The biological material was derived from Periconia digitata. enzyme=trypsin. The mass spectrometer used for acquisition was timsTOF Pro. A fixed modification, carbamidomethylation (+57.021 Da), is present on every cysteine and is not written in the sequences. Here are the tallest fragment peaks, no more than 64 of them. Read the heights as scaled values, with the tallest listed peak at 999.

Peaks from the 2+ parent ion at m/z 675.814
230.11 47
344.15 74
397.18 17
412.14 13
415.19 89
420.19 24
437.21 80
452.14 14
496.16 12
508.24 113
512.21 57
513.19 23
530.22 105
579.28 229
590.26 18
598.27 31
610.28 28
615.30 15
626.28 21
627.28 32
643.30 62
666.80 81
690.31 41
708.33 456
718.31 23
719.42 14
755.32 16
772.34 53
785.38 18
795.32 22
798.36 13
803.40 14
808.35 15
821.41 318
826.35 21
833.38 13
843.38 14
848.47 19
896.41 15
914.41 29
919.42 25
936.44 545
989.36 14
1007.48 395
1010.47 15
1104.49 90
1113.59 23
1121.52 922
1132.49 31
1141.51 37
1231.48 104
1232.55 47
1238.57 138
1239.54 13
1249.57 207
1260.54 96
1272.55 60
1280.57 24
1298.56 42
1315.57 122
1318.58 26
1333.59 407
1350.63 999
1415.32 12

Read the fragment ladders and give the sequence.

The neutral mass of the precursor (m/z 675.814, 2+) is 1349.613 Da.

y series, read from the C-terminus, beginning at water plus a proton (19.018):
y(n) 437.21: +418.19 = an unresolved gap
y(n) 508.24: +71.03 = A
y(n) 579.28: +71.04 = A
y(n) 708.33: +129.05 = E
y(n) 821.41: +113.08 = L/I
y(n) 936.44: +115.03 = D
y(n) 1007.48: +71.04 = A
y(n) 1121.52: +114.04 = N
y(n) 1249.57: +128.05 = Q
From the last y ion to the whole peptide (MH+): 101.05 = T

The b-ion series, read from the N-terminus, with a start of 1.007 (one proton):
b2 230.11: +229.10 = possibly Q + T
b3 344.15: +114.04 = N
b4 415.19: +71.04 = A
b5 530.22: +115.03 = D
b6 643.30: +113.08 = L/I
b7 772.34: +129.04 = E
b8 843.38: +71.04 = A
b9 914.41: +71.03 = A
Mass difference, last b ion to MH+ minus H2O: 418.20 = an unresolved gap

Partial sequence: TQNADLEAA<gap 418.19>. Read L as L or I.

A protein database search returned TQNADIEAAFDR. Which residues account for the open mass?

Gap 418.19 -> FDR (418.196)
Total: 1349.621 Da calculated, 1349.613 Da from the precursor.

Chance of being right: 0.99
Fragment annotation:
b2: 230.11
b3: 344.15
b4-H2O: 397.18
b4: 415.19
y3: 437.21
y4: 508.24
b5-H2O: 512.21
b5-NH3: 513.19
b5: 530.22
y5: 579.28
a6: 615.30
b6: 643.30
y6-H2O: 690.31
y6: 708.33
b7-NH3: 755.32
b7: 772.34
y7-H2O: 803.40
y7: 821.41
b8-NH3: 826.35
b8: 843.38
b9-H2O: 896.41
b9: 914.41
y8: 936.44
y9: 1007.48
y10-NH3: 1104.49
y10: 1121.52
y11-NH3: 1232.55
y11: 1249.57